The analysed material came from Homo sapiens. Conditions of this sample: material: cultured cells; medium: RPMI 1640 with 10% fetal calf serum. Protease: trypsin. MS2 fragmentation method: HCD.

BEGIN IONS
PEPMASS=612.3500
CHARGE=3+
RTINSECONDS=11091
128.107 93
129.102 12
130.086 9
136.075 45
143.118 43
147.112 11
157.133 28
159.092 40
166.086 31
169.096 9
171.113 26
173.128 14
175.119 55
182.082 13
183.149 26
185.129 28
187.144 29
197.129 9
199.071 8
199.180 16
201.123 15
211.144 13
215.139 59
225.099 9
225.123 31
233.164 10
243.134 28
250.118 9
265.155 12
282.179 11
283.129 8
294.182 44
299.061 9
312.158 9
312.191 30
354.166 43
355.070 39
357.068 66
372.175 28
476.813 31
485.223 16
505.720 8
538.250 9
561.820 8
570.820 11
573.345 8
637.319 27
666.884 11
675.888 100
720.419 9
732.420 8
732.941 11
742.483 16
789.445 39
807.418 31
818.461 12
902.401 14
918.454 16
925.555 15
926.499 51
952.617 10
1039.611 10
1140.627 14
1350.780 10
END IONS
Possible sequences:
- [+42.0106]-LSEIPLTLHSVSELVR, 0.90
Formula: C82H139N21O26 | Error: +4.4 ppm | Share of listed intensity explained: 44% | Bond coverage: 7 of 15 | Protein match: Tyrosine-protein kinase BAZ1B (BAZ1B, Q9UIG0) | Location: 678-693
Peak labels:
a1	128.107
y1	175.119
a2	215.139
b2-H2O	225.123
b2	243.134
int PLT-H2O	294.182
int PLT	312.191
b3-H2O	354.166
b3	372.175
y10-H2O^2	561.820
y10^2	570.820
y12-H2O^2	666.884
y12^2	675.888
y13^2	732.420
y7	789.445
y8	926.499
y10	1140.627
y12	1350.780